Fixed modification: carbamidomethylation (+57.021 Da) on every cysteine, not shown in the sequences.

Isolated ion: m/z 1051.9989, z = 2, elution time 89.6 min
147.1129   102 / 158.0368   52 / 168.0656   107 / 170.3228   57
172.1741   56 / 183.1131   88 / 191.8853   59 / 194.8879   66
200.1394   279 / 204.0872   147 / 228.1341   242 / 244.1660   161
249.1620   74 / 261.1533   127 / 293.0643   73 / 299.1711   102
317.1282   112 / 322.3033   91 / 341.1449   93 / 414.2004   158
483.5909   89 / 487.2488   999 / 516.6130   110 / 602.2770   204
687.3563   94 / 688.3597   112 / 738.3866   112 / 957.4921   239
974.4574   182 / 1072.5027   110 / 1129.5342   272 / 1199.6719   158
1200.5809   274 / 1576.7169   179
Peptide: NIADLM[Oxidation]TQAGVEELDPENK (0.99)
Molecular formula: C87H143N23O35S
Bonds covered: 11 of 18
Neutral mass: 2101.983 Da
Stretches of unproven order: N1-I2, M6-Q8, V11-L14, P16-E17
Peaks accounted for:
147.1129   102 (y1) / 158.0368   52 (n/a) / 168.0656   107 (n/a) / 170.3228   57 (n/a)
172.1741   56 (n/a) / 183.1131   88 (n/a) / 191.8853   59 (n/a) / 194.8879   66 (n/a)
200.1394   279 (a2) / 204.0872   147 (n/a) / 228.1341   242 (b2) / 244.1660   161 (n/a)
249.1620   74 (n/a) / 261.1533   127 (y2) / 293.0643   73 (n/a) / 299.1711   102 (b3)
317.1282   112 (n/a) / 322.3033   91 (n/a) / 341.1449   93 (internal PEN) / 414.2004   158 (b4)
483.5909   89 (n/a) / 487.2488   999 (y4) / 516.6130   110 (n/a) / 602.2770   204 (y5)
687.3563   94 (n/a) / 688.3597   112 (n/a) / 738.3866   112 (n/a) / 957.4921   239 (n/a)
974.4574   182 (b9) / 1072.5027   110 (y9) / 1129.5342   272 (y10) / 1199.6719   158 (n/a)
1200.5809   274 (y11) / 1576.7169   179 (y14)

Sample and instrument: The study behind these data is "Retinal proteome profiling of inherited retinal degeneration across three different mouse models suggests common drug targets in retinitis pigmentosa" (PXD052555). Taxonomy: Mus musculus. Frozen retinas ground in liquid nitrogen, lysed in SDC buffer, reduced with TCEP, alkylated with chloroacetamide, digested with Lys-C and trypsin, desalted on C18; label-free DDA LC-MS/MS on Q Exactive, MaxQuant/MaxLFQ quantification. The enzyme used for digestion was trypsin. Measured on Q Exactive (HCD).